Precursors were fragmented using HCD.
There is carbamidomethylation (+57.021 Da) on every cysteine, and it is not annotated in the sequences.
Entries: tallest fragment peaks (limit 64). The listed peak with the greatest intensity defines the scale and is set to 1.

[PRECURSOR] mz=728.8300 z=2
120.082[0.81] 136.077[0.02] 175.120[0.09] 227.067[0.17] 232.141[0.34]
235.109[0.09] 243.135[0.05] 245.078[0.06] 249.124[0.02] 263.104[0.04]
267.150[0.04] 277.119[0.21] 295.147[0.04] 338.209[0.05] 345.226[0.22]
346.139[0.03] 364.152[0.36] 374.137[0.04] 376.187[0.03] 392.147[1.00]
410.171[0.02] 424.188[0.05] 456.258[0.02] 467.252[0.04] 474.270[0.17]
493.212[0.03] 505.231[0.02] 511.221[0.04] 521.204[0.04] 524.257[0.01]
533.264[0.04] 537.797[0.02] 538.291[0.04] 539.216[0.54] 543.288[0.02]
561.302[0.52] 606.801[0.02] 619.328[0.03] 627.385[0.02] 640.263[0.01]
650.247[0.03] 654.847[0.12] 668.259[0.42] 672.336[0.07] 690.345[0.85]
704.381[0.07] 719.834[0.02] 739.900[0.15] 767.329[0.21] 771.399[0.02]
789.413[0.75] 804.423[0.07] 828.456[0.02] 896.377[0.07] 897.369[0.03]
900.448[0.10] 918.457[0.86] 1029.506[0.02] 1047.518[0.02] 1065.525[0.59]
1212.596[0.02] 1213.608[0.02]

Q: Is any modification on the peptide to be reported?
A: Yes; acetylation on the N-terminus.

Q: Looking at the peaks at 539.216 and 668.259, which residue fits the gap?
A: Measured gap 129.043 versus residue mass 129.043: a match to glutamate (E).

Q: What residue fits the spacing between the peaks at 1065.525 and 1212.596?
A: The peaks are 147.071 apart, matching phenylalanine (F) with residue mass 147.068.

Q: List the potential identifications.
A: [+42.0106]-SDFFEVESELGR, probability 0.90

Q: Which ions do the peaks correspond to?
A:
- immonium F, 120.082
- y1, 175.120
- b2-H2O, 227.067
- y2, 232.141
- internal DF-CO, 235.109
- internal EL, 243.135
- b2, 245.078
- internal FE-CO, 249.124
- internal DF, 263.104
- internal FF-CO, 267.150
- internal FE, 277.119
- internal FF, 295.147
- y3, 345.226
- a3, 364.152
- b3-H2O, 374.137
- internal FEV, 376.187
- b3, 392.147
- internal DFF, 410.171
- internal FFE, 424.188
- y4-H2O, 456.258
- y4, 474.270
- internal FEVE, 505.231
- a4, 511.221
- b4-H2O, 521.204
- y9-H2O++, 524.257
- y9++, 533.264
- b4, 539.216
- y5-H2O, 543.288
- y5, 561.302
- y10++, 606.801
- a5, 640.263
- b5-H2O, 650.247
- b5, 668.259
- y6-H2O, 672.336
- y6, 690.345
- parent-H2O++, 719.834
- b6, 767.329
- y7-H2O, 771.399
- y7, 789.413
- b7, 896.377
- y8-H2O, 900.448
- y8, 918.457
- y9-H2O, 1047.518
- y9, 1065.525
- y10, 1212.596
- y10 M+1, 1213.608

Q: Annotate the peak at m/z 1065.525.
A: The ion at m/z 1065.525 is y9, corresponding to the last 9 residues (FEVESELGR), charge 1+.

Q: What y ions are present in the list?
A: y1, y2, y3, y4, y5, y6, y7, y8, y9 and y10.

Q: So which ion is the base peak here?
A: The identity of the m/z 392.147 peak is b3: the first 3 residues (SDF), charge 1+.